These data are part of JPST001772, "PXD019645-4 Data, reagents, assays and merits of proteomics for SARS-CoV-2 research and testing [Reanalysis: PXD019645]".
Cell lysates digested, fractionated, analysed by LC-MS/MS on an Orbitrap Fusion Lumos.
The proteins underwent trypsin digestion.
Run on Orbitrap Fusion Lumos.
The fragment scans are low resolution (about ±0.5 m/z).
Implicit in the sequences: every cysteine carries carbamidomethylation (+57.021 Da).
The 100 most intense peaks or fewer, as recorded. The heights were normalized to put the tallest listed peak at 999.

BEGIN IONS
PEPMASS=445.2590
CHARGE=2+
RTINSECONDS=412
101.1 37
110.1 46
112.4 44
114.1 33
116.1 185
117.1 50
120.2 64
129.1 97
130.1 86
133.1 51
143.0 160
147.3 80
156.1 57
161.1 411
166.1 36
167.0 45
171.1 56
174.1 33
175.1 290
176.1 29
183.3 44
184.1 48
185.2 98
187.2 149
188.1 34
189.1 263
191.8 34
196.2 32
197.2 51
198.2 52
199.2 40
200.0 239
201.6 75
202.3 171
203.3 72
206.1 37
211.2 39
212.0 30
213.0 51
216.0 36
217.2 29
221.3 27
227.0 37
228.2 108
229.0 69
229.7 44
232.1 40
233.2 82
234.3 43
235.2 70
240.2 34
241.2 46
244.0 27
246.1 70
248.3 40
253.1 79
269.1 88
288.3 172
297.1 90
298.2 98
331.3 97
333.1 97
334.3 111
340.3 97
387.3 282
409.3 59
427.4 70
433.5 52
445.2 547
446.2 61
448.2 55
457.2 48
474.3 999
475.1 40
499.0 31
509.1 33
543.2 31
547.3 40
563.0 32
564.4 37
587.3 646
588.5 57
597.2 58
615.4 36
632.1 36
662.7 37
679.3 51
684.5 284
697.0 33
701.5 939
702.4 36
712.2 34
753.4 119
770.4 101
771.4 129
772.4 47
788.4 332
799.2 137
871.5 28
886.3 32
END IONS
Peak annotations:
175.1: y1
288.3: y2
387.3: y3
474.3: y4
587.3: y5
701.5: y6
788.4: y7
189.1: b2
684.5: y6-NH3
771.4: y7-NH3
171.1: b2-H2O
161.1: a2
588.5: y5 isotope
702.4: y6 isotope
772.4: y7-NH3 isotope
Best candidate: TSNLSVLR (confidence 99%)
Modifications: none; Monoisotopic mass: 888.5029 Da; Mass error: +0.6 ppm; Share of listed intensity explained: 46%; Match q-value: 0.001; Neutral mass: 888.503 Da